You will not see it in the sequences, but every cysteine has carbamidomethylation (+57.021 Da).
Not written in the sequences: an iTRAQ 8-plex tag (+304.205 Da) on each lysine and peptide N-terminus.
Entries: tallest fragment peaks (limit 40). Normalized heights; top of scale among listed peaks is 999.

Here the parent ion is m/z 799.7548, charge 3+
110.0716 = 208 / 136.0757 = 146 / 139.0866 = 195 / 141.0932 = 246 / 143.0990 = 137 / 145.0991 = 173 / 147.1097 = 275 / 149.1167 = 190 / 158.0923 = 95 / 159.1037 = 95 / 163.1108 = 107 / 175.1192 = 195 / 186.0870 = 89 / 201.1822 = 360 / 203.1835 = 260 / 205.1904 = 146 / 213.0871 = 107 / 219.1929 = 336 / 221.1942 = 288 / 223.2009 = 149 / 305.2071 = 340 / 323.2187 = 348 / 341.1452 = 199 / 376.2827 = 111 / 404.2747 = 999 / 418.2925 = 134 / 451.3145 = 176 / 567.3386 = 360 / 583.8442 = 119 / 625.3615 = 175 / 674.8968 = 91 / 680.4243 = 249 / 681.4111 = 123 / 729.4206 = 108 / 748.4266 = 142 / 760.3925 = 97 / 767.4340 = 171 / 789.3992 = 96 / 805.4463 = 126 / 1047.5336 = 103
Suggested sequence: LSSHPIVQTVENPDQINAM, leaning
Measured neutral mass: 2396.243 Da
Peak annotations:
110.0716 = 208 = imm H / 136.0757 = 146 = unknown / 139.0866 = 195 = unknown / 141.0932 = 246 = unknown / 143.0990 = 137 = unknown / 145.0991 = 173 = unknown / 147.1097 = 275 = unknown / 149.1167 = 190 = unknown / 158.0923 = 95 = unknown / 159.1037 = 95 = unknown / 163.1108 = 107 = unknown / 175.1192 = 195 = unknown / 186.0870 = 89 = unknown / 201.1822 = 360 = unknown / 203.1835 = 260 = unknown / 205.1904 = 146 = unknown / 213.0871 = 107 = unknown / 219.1929 = 336 = unknown / 221.1942 = 288 = unknown / 223.2009 = 149 = unknown / 305.2071 = 340 = unknown / 323.2187 = 348 = unknown / 341.1452 = 199 = unknown / 376.2827 = 111 = unknown / 404.2747 = 999 = unknown / 418.2925 = 134 = b1 / 451.3145 = 176 = unknown / 567.3386 = 360 = unknown / 583.8442 = 119 = b8(2+) / 625.3615 = 175 = b9-H2O(2+) / 674.8968 = 91 = b10-H2O(2+) / 680.4243 = 249 = unknown / 681.4111 = 123 = unknown / 729.4206 = 108 = b4 / 748.4266 = 142 = b11(2+) / 760.3925 = 97 = unknown / 767.4340 = 171 = unknown / 789.3992 = 96 = unknown / 805.4463 = 126 = b12(2+) / 1047.5336 = 103 = unknown

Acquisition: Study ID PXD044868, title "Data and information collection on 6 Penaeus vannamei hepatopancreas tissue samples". Source organism: Penaeus vannamei. Proteins were digested with trypsin. Measurements were performed with Q Exactive HF as the instrument.